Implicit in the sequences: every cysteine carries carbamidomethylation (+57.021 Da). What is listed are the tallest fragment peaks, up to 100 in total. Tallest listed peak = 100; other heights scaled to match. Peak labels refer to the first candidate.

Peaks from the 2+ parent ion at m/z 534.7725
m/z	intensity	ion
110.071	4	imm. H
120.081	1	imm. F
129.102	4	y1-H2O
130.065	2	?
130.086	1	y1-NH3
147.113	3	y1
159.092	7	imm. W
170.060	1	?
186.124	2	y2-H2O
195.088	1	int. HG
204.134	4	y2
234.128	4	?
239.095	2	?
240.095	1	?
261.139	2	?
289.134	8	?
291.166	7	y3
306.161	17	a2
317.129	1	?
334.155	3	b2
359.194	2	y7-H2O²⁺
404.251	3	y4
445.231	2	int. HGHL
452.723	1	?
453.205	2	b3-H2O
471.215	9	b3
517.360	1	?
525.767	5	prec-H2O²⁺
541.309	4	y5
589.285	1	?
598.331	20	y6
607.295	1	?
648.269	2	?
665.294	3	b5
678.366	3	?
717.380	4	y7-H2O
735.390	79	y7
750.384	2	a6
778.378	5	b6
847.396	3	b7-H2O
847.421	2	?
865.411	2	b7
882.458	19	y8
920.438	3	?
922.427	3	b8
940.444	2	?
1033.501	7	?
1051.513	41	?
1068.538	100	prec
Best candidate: WFHGHLSGK [0.99]
Monoisotopic mass: 1067.5301 Da; Precursor error: +0.3 ppm; Backbone bonds with an ion: 8 of 8; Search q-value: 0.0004; Protein: Tyrosine-protein phosphatase non-receptor type 11 (PTPN11, Q06124); Protein's organism: Homo sapiens; Observed mass: 1067.530 Da; Order taken from the database: none

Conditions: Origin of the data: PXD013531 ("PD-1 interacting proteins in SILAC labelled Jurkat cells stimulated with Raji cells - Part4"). Organism of origin: Homo sapiens. Experimental condition: strain: Jurkat T cells with heavy-labelled Raji B cells; material: PD-1-OST affinity-purified complexes from cell lysate; extract: Strep-Tactin affinity purification. Enzymatic digestion was performed using trypsin. Data were collected on Orbitrap Fusion Lumos. Fragment peaks have been charge-reduced to 1+ wherever their charge could be determined.